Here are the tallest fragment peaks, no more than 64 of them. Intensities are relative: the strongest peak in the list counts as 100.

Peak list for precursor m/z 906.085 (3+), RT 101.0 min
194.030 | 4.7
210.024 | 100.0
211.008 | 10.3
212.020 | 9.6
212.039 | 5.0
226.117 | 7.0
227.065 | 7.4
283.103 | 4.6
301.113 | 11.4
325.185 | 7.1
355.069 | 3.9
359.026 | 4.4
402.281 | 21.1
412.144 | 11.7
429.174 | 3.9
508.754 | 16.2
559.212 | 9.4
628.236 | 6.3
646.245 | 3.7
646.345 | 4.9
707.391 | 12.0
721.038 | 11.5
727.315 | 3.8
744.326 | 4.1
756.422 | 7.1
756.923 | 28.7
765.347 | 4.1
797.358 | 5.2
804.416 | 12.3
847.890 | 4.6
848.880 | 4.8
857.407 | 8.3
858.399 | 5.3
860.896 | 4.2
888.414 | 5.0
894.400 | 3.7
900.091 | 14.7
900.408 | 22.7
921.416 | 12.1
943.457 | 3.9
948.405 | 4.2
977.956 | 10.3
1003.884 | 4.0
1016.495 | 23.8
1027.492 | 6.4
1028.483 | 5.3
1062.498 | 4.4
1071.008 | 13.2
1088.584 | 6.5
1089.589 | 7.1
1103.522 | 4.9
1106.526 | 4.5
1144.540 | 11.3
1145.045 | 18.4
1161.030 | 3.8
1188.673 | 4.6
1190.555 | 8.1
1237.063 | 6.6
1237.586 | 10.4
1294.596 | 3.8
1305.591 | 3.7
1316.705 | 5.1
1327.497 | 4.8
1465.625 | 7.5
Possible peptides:
  QDGQFSVLFTKC[+57.0215]DSSPDSAEDVRK (99%)
Mods: carbamidomethylation on C12
Elemental formula: C114H178N32O43S
Intensity explained: 50%
Cleavages seen: 17 of 23
Order not shown by the fragments: D2-G3, P16-D17, S18-A19, E20-D21, V22-K24
Matched peaks:
ion	m/z
b2-NH3	227.065
b3-H2O	283.103
b3	301.113
y3	402.281
b4-NH3	412.144
b4	429.174
y9(2+)	508.754
b5-NH3	559.212
b6-NH3	646.245
y5	646.345
b7-H2O	744.326
y14(2+)	797.358
y7	804.416
y15(2+)	847.890
b8-H2O	857.407
b8-NH3	858.399
parent-H2O(3+)	900.091
parent-NH3(3+)	900.408
y16(2+)	921.416
b17-NH3(2+)	948.405
y17(2+)	977.956
y9	1016.495
y18(2+)	1027.492
y19-NH3(2+)	1062.498
y19(2+)	1071.008
y10	1103.522
y20(2+)	1144.540
y20(2+) iso1	1145.045
y11	1190.555
y23(2+)	1294.596
y12	1305.591
y13	1465.625

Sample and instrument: The study's record names Homo sapiens and Mus musculus. The proteins underwent trypsin digestion. Source instrument: Q Exactive.